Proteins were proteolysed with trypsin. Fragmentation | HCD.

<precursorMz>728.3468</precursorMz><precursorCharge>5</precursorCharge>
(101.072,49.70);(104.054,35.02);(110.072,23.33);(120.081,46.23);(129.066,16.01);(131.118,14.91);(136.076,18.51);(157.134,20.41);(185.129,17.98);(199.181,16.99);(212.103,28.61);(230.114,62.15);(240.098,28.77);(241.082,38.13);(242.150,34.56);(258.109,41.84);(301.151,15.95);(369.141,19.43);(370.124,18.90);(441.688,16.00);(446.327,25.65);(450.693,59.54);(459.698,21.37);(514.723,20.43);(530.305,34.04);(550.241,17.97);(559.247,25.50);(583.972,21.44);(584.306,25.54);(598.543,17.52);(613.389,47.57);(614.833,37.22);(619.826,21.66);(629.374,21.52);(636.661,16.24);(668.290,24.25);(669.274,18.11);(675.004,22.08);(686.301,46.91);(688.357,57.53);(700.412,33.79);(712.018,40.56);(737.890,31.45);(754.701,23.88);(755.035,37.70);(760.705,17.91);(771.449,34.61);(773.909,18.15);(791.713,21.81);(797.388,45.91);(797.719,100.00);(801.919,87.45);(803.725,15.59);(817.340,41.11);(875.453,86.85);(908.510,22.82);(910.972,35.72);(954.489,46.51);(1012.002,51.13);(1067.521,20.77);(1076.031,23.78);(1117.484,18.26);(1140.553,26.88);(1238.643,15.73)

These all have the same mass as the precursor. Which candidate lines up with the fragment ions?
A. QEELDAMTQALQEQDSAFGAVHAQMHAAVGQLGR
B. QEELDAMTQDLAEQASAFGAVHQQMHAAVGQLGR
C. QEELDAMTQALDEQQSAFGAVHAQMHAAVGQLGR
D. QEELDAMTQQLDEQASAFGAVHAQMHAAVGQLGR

Answer: A
Matching b and y ions: 25 for A, 10 for B, 20 for C and 19 for D.

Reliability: 99%
Peak identities:
y5 530.305
y6 629.374
y7 700.412
y8 771.449
y9 908.510
y11^2 584.306
y12 1238.643
y12^2 619.826
y13^2 688.357
y14^2 737.890
y16^2 801.919
y17^2 875.453
y17^3 583.972
y18^2 910.972
y19^2 954.489
y19^3 636.661
y20^2 1012.002
y20^3 675.004
y21^2 1076.031
y22^2 1140.553
y22^3 760.705
b2 258.109
b6 686.301
b7 817.340
b10 1117.484
y21-NH3^2 1067.521
b2-H2O 240.098
b2-NH3 241.082
b3-H2O 369.141
b3-NH3 370.124
b6-H2O 668.290
b6-NH3 669.274
a1 101.072
a2 230.114
int(GA) 129.066
int(AL-CO) 157.134
int(AL) 185.129
int(LQ) 242.150
int(TQA) 301.151
immonium M 104.054
immonium H 110.072
immonium F 120.081